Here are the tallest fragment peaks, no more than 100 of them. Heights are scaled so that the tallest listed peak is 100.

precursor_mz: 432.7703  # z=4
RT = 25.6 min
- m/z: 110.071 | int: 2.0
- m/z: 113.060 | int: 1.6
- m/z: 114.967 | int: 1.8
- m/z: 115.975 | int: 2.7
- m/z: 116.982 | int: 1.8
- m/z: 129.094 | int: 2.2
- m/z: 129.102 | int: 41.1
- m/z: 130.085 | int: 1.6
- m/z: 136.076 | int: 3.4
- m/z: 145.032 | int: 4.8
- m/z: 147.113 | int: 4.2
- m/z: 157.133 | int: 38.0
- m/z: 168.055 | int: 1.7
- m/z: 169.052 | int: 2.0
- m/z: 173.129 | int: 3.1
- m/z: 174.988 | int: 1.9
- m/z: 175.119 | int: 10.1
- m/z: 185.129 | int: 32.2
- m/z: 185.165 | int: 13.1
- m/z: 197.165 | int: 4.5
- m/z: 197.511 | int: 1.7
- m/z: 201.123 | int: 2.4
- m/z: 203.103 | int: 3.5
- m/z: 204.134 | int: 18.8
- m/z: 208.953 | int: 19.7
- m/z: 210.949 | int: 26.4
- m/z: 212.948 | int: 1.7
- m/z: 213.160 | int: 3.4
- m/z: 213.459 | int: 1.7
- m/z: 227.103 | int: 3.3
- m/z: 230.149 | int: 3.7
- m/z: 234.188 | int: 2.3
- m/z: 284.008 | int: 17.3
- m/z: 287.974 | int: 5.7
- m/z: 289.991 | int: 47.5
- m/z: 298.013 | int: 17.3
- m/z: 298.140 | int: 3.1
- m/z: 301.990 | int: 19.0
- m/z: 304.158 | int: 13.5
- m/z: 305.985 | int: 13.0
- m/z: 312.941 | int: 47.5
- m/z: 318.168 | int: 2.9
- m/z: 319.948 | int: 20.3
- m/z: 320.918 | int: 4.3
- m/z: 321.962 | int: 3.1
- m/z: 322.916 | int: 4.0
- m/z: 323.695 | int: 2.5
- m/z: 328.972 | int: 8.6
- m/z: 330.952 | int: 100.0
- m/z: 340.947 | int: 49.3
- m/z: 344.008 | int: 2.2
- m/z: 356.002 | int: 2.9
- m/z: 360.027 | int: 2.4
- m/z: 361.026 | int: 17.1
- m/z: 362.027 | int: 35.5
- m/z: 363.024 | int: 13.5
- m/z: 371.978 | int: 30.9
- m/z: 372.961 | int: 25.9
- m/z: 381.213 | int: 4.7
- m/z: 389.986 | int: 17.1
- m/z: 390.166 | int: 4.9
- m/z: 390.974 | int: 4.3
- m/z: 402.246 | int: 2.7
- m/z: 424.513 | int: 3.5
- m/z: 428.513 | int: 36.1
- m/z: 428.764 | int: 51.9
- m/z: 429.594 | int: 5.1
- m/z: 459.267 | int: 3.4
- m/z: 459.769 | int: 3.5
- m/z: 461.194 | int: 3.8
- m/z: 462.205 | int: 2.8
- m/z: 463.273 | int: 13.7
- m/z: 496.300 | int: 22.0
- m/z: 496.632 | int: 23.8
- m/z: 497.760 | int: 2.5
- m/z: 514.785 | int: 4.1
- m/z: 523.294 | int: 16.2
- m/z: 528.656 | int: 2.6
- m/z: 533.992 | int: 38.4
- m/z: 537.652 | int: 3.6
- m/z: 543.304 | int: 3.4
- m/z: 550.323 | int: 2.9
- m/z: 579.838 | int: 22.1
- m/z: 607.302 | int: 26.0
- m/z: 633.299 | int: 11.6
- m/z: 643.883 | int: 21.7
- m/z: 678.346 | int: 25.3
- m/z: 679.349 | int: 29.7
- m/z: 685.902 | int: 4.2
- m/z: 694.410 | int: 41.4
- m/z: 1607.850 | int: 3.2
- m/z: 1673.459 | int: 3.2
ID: KLVTKLQNSERKKR
How sure: 0.99
Modifications: none
Molecular formula: C74H138N26O21
Error: -0.5 ppm
Intensity explained: 26%
Taxon: Homo sapiens
Measured neutral mass: 1727.052 Da
Order not fixed by the main ion series: S9-K13
Annotated peaks:
428.764: precursor-NH3++++ isotope
694.410: y11++
533.992: y13+++
428.513: precursor-NH3++++
496.632: y12+++ isotope
579.838: y9++
496.300: y12+++
643.883: y10++
523.294: y8++
463.273: y11+++
175.119: y1
429.594: y10+++
685.902: y11-NH3++
514.785: y8-NH3++
459.769: y7++ isotope
459.267: y7++
402.246: y6++

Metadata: Derived from Homo sapiens. Protease used: trypsin. Spectra were acquired by HCD fragmentation.